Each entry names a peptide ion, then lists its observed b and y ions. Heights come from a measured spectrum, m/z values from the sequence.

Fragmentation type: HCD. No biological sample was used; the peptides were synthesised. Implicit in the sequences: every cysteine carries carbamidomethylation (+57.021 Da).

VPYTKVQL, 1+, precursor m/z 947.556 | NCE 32
[197.128,0.240](b2) [260.160,0.080](y2) [359.229,0.050](y3) [360.192,0.240](b3) [461.239,0.360](b4) [487.324,0.240](y4) [588.372,0.230](y5) [589.334,1.000](b5)
[688.403,0.900](b6) [816.461,0.280](b7) [848.488,0.170](y7)

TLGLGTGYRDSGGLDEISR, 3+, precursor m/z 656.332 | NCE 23
[215.139,0.200](b2) [272.160,0.110](b3) [385.245,0.050](b4) [504.278,0.010](y4) [619.305,0.020](y5) [684.331,0.020](y12^2) [712.842,0.080](y13^2) [763.366,0.080](y14^2)
[791.876,0.470](y15^2) [848.418,0.080](y16^2) [876.929,1.000](y17^2) [933.464,0.020](y9)

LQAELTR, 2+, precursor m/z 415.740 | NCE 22
[175.119,0.020](y1) [242.150,0.370](b2) [276.167,0.030](y2) [313.187,0.050](b3) [359.198,0.100](y6^2) [389.251,0.050](y3) [442.230,0.010](b4) [518.293,0.110](y4)
[589.330,1.000](y5) [717.389,0.110](y6)